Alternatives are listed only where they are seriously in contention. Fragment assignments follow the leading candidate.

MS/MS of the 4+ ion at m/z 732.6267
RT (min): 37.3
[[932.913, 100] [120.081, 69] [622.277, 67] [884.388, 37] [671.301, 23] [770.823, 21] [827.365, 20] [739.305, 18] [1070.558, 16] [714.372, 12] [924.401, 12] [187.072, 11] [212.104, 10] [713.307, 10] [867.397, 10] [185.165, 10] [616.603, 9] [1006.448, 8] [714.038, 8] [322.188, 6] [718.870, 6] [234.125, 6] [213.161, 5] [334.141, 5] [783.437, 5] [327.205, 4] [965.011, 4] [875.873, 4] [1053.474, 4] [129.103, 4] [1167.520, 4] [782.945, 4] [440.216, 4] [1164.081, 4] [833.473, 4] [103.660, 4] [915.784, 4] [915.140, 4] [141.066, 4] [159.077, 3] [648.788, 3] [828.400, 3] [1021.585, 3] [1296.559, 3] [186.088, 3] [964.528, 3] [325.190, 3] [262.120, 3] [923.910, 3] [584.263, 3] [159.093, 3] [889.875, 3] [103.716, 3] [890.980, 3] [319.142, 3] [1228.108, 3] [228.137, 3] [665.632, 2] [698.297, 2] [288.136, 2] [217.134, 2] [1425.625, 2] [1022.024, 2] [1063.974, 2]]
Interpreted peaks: y14(2+) (782.95); y15(2+) +T (833.47); y16(2+) +D (890.98); y17(2+) +F (964.53); y18(2+) +D (1022.02); y19(2+) +P (1070.56); y19(3+) (714.04); b2 +VI (213.16); b3 +N (327.21); y1-H2O (129.10); a2 (185.17); Imm-F (120.08); y19(3+) 13C (714.37)
Candidate: VINFGAGEPDFDTPEHIKEAAMAAIRK
Match confidence: strong, 90%
Molecular formula: C130H203N35O40S
Calculated mass: 2926.4647 Da
Intensity explained: 23%
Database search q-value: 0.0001
Source protein: Aminotransferase (SAMN02745219_00479, A0A1M6BQT0)
Observed mass: 2926.478 Da
Order not shown by the fragments: V1-I2, F4-E8, P14-K27

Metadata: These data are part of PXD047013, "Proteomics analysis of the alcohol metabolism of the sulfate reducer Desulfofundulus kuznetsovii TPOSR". Organism of origin: Desulfofundulus sp. TPOSR. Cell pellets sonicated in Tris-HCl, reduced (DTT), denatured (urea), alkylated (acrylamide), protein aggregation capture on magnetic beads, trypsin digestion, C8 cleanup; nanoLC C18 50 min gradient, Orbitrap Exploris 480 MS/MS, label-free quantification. Sample details: strain: TPOSR (DSM 110707); genome: GCF_011393055.1; material: cells; treatment: lactate (20 mM) as electron donor; time: mid-exponential phase. Digest: trypsin. Acquisition details: instrument Orbitrap Exploris 480, fragmentation HCD.